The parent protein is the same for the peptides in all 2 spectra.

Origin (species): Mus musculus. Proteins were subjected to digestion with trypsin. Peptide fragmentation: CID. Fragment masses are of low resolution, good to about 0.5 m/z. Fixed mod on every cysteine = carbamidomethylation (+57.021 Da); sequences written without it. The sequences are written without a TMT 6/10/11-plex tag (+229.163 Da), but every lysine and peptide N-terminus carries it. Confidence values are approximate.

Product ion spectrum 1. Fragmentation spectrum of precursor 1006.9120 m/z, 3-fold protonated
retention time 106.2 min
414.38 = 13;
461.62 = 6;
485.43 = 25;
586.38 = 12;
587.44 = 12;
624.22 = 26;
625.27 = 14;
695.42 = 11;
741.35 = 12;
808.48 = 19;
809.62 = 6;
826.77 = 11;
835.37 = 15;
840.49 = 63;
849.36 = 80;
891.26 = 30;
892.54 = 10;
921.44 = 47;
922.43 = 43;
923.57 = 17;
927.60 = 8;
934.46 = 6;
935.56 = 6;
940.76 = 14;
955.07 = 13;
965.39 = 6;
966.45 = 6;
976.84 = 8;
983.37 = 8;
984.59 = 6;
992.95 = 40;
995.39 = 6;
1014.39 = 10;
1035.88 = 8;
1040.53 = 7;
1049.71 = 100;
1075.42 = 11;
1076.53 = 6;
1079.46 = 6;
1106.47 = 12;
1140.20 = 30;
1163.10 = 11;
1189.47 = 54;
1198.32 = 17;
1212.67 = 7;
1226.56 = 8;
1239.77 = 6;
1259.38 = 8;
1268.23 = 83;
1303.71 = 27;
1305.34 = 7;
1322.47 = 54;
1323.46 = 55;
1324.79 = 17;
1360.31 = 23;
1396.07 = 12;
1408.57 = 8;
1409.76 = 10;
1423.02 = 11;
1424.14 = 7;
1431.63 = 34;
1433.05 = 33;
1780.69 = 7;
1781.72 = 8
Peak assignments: 414.38: b(2)+; 485.43: b(3)+; 695.42: b(5)+; 741.35: y(6)+; 808.48: b(6)+; 809.62: b(6)+ M+1; 840.49: y(13)++; 849.36: b(12)++; 891.26: y(14)++; 921.44: b(7)+; 940.76: y(15)++; 955.07: b(14)++; 965.39: y(8)-H2O+; 992.95: b(8)+; 1014.39: y(16)++; 1040.53: y(17)-H2O++; 1049.71: y(17)++; 1075.42: b(17)++; 1106.47: y(18)++; 1140.20: b(18)++; 1163.10: y(19)++; 1303.71: y(22)++; 1322.47: y(12)+; 1323.46: y(12)+ M+1; 1423.02: b(23)++; 1780.69: y(14)+; 1781.72: y(14)+ M+1
Peptide call: ALAPLLLAFVTKPNGALETCSFAR
Estimated probability: 99%
Other candidates: none close

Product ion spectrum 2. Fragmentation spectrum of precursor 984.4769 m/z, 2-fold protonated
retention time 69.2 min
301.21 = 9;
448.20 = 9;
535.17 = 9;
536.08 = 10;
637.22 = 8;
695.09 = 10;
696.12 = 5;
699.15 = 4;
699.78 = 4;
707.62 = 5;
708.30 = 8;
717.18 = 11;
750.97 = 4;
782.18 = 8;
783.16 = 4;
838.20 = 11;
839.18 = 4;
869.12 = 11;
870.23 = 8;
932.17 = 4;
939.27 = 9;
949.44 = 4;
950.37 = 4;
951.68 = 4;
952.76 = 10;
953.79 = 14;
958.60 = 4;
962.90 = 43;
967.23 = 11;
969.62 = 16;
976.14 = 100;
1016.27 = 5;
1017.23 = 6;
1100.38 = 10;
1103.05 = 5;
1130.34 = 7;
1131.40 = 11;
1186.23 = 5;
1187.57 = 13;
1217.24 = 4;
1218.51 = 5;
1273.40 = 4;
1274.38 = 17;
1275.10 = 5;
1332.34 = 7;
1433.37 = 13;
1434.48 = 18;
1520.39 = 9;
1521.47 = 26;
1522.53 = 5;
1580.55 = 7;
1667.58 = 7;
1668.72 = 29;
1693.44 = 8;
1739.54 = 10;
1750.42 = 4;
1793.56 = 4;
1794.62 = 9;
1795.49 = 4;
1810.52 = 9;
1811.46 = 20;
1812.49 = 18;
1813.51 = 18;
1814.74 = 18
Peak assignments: 301.21: b(1)+; 448.20: b(2)+; 535.17: b(3)+; 536.08: y(4)+; 637.22: y(5)+; 695.09: b(4)+; 696.12: b(4)+ M+1; 708.30: y(12)-H2O++; 717.18: y(12)++; 750.97: y(6)+; 782.18: b(5)+; 783.16: b(5)+ M+1; 838.20: y(7)+; 839.18: y(7)+ M+1; 869.12: b(6)+; 976.14: precursor-NH3++; 1016.27: b(7)+; 1130.34: b(8)+; 1186.23: y(10)+; 1217.24: b(9)+; 1273.40: y(11)+; 1433.37: y(12)+; 1520.39: y(13)+; 1667.58: y(14)+; 1793.56: b(14)+
Peptide call: AFSCSSFNSNTFLTR
Estimated probability: 99%
Other candidates: none close

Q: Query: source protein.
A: Ran GTPase-activating protein 1 (Rangap1, P46061).

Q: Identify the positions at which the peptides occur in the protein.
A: AFSCSSFNSNTFLTR (503-517), ALAPLLLAFVTKPNGALETCSFAR (556-579).

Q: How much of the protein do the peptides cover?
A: The protein has 589 residues and they cover 39 of them (7%).